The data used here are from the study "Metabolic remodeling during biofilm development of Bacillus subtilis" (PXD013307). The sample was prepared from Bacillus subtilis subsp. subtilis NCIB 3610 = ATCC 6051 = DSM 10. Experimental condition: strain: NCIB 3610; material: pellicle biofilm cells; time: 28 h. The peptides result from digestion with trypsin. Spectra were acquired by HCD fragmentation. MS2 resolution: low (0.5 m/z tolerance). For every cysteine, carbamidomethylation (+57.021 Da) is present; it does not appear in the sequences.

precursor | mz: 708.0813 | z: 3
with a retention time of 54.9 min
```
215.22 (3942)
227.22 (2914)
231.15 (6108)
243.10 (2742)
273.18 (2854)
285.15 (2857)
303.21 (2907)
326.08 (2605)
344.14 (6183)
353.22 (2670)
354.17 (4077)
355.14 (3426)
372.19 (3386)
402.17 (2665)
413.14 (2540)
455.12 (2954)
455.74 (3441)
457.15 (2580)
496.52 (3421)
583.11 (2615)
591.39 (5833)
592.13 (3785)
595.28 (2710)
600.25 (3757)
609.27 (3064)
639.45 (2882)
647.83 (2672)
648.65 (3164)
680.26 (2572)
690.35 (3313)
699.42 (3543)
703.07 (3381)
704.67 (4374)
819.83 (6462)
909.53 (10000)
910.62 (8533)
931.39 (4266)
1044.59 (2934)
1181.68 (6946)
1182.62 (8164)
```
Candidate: VANSITELIGNTPIVK(but)LNR
ID confidence: 0.80
Other possibilities: something else, 0.20
Explained peaks: 909.53 y7, 1181.68 y10, 819.83 y14²⁺, 591.39 y10²⁺, 704.67 y12²⁺, 354.17 b4-H2O, 600.25 y4, 699.42 y5, 372.19 b4, 285.15 b3, 243.10 b5²⁺, 647.83 y11²⁺, 402.17 y3